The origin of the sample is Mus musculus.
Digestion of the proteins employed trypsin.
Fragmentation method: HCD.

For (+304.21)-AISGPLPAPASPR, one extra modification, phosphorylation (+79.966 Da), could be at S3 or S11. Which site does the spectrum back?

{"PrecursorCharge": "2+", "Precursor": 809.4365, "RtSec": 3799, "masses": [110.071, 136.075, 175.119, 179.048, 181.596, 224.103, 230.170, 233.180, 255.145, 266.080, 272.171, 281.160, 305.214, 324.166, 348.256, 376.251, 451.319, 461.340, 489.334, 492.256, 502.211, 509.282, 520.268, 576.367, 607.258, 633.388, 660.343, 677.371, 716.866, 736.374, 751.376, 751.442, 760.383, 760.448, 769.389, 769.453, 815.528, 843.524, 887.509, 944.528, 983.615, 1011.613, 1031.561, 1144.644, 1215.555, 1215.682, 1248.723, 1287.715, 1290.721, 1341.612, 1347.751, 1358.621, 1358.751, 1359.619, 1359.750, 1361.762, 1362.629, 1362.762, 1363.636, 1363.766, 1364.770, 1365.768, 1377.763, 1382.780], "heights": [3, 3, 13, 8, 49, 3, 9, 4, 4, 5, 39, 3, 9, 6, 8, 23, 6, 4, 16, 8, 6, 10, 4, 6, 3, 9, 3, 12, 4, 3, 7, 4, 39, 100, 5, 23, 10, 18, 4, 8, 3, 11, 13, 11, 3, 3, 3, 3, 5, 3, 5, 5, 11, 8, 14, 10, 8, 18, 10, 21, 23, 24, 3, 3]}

S11 is the site: (+304.21)-AISGPLPAPAS(+79.97)PR. For b4 at 633.388, b6 at 843.524 and b8 at 1011.613, S11 gives a match and placement on S3 gives none.

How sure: very strong
Fragment assignments: 760.448: precursor-H3PO4^2+, 272.171: y2, 376.251: b1, 843.524: b6, 489.334: b2, 1031.561: y11-H3PO4, 175.119: y1, 677.371: y7-H3PO4, 1144.644: y12-H3PO4, 1011.613: b8, 815.528: a6, 509.282: y5-H3PO4, 633.388: b4, 305.214: tag ion, 348.256: a1, 944.528: y10-H3PO4, 576.367: b3, 887.509: y9-H3PO4, 461.340: a2, 255.145: y2-NH3, 1248.723: b11-H3PO4, 607.258: y5, 983.615: a8